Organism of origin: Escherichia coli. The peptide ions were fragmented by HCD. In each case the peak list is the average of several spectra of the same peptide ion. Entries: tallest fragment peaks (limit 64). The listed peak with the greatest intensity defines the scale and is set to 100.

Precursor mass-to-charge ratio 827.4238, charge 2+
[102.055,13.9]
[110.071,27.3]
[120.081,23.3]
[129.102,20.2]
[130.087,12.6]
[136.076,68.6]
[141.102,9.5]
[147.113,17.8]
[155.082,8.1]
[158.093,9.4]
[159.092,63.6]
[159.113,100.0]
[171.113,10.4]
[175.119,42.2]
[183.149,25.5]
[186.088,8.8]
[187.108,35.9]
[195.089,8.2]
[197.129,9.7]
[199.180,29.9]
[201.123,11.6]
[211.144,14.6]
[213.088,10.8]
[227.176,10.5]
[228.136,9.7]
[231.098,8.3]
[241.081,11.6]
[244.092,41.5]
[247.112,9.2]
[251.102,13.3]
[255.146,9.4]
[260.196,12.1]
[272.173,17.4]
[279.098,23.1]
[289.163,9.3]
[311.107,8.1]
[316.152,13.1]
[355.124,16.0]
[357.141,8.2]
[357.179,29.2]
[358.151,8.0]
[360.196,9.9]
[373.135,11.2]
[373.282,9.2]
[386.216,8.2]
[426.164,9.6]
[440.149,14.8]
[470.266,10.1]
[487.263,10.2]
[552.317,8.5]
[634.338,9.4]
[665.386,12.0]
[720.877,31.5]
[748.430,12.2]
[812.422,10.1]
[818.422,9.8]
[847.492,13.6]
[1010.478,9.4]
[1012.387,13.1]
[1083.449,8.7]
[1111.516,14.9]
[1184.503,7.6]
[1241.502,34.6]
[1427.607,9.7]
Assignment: SVEENALVM[+15.9949]YEILK - 0.99
PTMs: oxidation on M9
Chemical formula: C73H120N16O25S
Share of listed intensity explained: 37%
Bond coverage: 7 of 13
Source protein: Xylose isomerase (xylA, P00944)
Species: Escherichia coli
Fragment annotation:
  147.11 y1
  260.20 y2
  373.28 y3
  665.39 y5
  812.42 y6
  187.11 b2
  316.15 b3
  129.10 y1-H2O
  130.09 y1-NH3
  748.43 y6-CH4SO
  847.49 y7-CH4SO
  159.11 a2
  818.42 p-H2O 2+
  355.12 int. EEN-H2O
  360.20 int. LVM[+15.9949]
  373.14 int. EEN
  440.15 int. M[+15.9949]YE
  102.06 imm(E)
  136.08 imm(Y)